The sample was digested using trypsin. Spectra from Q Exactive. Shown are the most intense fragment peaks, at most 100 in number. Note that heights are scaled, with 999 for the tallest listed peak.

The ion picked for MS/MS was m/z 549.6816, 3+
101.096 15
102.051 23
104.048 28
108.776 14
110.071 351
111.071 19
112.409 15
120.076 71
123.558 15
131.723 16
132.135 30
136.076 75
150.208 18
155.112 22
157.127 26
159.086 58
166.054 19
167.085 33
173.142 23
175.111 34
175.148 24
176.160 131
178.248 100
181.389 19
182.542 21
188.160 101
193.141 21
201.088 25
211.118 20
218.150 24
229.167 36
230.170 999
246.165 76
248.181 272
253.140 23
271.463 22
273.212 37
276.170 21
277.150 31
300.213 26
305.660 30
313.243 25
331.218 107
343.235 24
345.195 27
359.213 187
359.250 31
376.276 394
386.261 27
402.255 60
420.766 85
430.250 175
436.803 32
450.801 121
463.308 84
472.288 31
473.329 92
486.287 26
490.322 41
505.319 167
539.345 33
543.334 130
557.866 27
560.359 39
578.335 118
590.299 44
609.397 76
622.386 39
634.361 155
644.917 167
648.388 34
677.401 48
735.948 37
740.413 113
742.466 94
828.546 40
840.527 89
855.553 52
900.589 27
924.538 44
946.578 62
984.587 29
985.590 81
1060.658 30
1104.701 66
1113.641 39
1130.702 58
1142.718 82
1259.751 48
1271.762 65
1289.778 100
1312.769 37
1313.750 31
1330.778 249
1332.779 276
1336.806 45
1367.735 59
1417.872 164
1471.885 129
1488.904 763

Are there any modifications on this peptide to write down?
Yes, the peptide carries a TMT 6/10/11-plex tag on the N-terminus, a TMT 6/10/11-plex tag on K4 and a TMT 6/10/11-plex tag on K8.

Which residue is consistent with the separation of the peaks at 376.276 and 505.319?
Spacing 129.043 -> glutamate (E), residue mass 129.043.

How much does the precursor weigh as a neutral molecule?
1646.023 Da, found by subtracting 1.00728 from the m/z and multiplying the difference by 3.

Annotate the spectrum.
tag ion = 230.17, y1 = 376.28, b1 = 359.21, b2 = 430.25, y7^2 = 644.92, y2 = 505.32, y3 = 634.36, b3 = 543.33, b4^2 = 450.80, a1 = 331.22, b6 = 1142.72, y6^2 = 609.40, y5 = 1104.70, b7 = 1271.76, a2 = 402.26, y1-17 = 359.25, b4 = 900.59

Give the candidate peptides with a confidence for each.
#1 (tmt)-EALK(tmt)LEEK(tmt): 99%

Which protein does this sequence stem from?
Complement C3 (C3, P01024), residues 1592 to 1599.